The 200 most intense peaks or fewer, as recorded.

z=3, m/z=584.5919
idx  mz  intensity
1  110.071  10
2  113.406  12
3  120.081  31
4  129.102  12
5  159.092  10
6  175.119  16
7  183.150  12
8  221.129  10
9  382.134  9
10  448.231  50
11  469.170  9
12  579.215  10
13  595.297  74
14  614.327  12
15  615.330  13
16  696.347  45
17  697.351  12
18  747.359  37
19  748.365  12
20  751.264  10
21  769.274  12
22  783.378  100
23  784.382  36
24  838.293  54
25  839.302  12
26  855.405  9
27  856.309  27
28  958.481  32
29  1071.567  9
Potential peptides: {"EDHSQDGSLSTFSWR": "99%"}
PTMs: none
Chemical formula: C74H106N22O28
Share of listed intensity explained: 75%
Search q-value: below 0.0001
Protein: Chondroitin sulfate proteoglycan 4 (Cspg4, Q8VHY0)
Location: 1414-1428
Taxon: Mus musculus
Fragment assignments: 175.119 is y1 +R, 448.231 is y3 +SW, 595.297 is y4 +F, 696.347 is y5 +T, 783.378 is y6 +S, 382.134 is b3 +EDH, 469.170 is b4 +S, 769.274 is b7 +QDG, 856.309 is b8 +S, 579.215 is b5-H2O, 751.264 is b7-H2O, 838.293 is b8-H2O, 110.071 is imm(H), 120.081 is imm(F), 159.092 is imm(W), 697.351 is y5+i, 784.382 is y6+i, 839.302 is b8-H2O+i

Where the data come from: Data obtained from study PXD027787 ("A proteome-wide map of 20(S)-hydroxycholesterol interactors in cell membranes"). organism=Mus musculus. Cleaved with trypsin. The peptide ions were fragmented by HCD.